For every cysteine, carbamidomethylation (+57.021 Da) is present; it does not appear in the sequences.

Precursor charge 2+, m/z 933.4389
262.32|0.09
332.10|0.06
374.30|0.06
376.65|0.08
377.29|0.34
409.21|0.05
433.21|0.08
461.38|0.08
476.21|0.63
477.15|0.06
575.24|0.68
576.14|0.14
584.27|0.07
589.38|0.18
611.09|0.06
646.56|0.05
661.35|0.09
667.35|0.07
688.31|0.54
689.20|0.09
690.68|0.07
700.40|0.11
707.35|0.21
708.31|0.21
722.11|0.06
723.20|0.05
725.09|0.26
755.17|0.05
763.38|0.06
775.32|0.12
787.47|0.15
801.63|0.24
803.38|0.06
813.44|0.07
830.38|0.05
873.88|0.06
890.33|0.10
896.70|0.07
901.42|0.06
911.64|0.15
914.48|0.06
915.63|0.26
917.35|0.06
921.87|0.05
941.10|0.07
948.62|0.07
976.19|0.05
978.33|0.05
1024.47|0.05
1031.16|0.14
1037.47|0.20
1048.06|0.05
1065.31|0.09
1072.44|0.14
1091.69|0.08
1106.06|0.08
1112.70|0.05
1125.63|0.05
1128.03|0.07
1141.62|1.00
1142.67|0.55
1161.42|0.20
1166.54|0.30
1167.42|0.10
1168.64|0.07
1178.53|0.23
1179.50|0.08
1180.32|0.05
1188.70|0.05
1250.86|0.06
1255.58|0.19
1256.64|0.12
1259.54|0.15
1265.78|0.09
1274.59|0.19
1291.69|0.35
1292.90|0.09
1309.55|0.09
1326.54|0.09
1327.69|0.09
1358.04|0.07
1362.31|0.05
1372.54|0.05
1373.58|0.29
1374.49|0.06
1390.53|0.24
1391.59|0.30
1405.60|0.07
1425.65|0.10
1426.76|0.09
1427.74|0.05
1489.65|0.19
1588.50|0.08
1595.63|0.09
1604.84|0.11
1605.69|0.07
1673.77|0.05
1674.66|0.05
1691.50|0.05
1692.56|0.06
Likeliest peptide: YEM[Oxidation]GNNPENLLVVDSR
Assignment confidence: 99%
Modifications: oxidation on M3 | Molecular formula: C78H124N22O29S | Monoisotopic mass: 1864.8625 Da | Error: +0.4 ppm | Share of listed intensity explained: 59% | Bonds covered: 10 of 15 | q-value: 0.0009 | Precursor neutral mass: 1864.863 Da | Order taken from the database: Y1-E2, M3-N5, P7-E8, S15-R16
Assignments:
y_2: 262.32
y_3: 377.29
y_4: 476.21
y_5: 575.24
y_6: 688.31
y_7: 801.63
y_8: 915.63
y_10: 1141.62
y_11: 1255.58
y_14 2+: 787.47
b_5: 611.09
b_6: 725.09
b_9: 1065.31
b_10: 1178.53
b_11: 1291.69
b_12: 1390.53
b_13: 1489.65
b_14: 1604.84
b_6-H2O: 707.35
b_6-NH3: 708.31
b_10-NH3: 1161.42
b_11-NH3: 1274.59
b_12-H2O: 1372.54
b_12-NH3: 1373.58
b_15-H2O: 1673.77
y_4 13C: 477.15
y_5 13C: 576.14
y_6 13C: 689.20
y_10 13C: 1142.67
b_10 13C: 1179.50
y_11 13C: 1256.64
b_12-NH3 13C: 1374.49
b_14 13C: 1605.69

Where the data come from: The sample was prepared from Mus musculus. Conditions of this sample: treatment: pulsed SILAC heavy lysine diet. Digested with trypsin. Peptide fragmentation: CID. Fragment tolerance: 0.5 m/z.